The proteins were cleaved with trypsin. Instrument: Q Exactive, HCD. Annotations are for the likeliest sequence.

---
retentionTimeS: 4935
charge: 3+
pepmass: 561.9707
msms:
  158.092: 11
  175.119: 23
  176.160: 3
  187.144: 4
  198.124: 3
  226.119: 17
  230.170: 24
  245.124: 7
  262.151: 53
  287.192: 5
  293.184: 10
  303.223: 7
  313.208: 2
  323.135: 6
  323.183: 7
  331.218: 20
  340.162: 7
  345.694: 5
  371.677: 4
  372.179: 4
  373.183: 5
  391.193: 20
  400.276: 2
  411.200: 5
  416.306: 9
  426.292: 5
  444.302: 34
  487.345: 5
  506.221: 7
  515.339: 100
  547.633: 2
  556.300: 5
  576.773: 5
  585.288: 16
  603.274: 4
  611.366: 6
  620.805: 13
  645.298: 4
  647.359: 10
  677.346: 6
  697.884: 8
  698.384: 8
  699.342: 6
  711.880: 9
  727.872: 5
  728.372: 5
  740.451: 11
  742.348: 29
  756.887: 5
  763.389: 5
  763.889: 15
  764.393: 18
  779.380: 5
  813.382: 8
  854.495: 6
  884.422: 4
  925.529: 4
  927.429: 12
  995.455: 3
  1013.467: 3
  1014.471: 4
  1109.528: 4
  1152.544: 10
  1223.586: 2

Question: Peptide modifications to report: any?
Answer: Yes, the peptide is modified: a TMT 6/10/11-plex tag on the N-terminus.

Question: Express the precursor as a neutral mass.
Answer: 1682.890 Da, the result of (m/z minus 1.00728) times 3.

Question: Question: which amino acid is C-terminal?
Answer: R, that is, arginine.

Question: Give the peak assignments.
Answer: y1 = 175.119; y2 = 262.151; y3 = 391.193; y4 = 506.221; y10++ = 585.288; y11++ = 620.805; y12++ = 677.346; b1 = 331.218; b2 = 444.302; b3 = 515.339; b5 = 740.451; b6 = 854.495; b7 = 925.529; b10++ = 647.359; b11++ = 711.880; y1-NH3 = 158.092; y2-NH3 = 245.124; y3-H2O = 373.183; y5-NH3 = 645.298; y6-NH3 = 742.348; y6-NH3++ = 371.677; y7-NH3 = 813.382; y8-NH3 = 927.429; y10-NH3 = 1152.544; y10-NH3++ = 576.773; y11-NH3 = 1223.586; b2-H2O = 426.292; a1 = 303.223; a2 = 416.306; a3 = 487.345; precursor-NH3+++ = 556.300; internal PQ-CO = 198.124; internal PQ = 226.119; internal PQN = 340.162; internal APQN = 411.200; whole tag = 230.170

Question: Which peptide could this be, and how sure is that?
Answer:
* (+229.16)-TIAPQNAPRDESR - 99%

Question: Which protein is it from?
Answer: Bcl-2-associated transcription factor 1 (BCLAF1, Q9NYF8), residues 304 to 316.

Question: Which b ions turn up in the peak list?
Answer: b1, b2, b3, b5, b6, b7, b10 and b11.

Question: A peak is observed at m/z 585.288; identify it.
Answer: The peak at m/z 585.288 belongs to y10++, i.e. the last 10 residues (PQNAPRDESR), charge 2+.

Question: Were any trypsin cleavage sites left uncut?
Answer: Yes; the enzyme missed 1, after R9.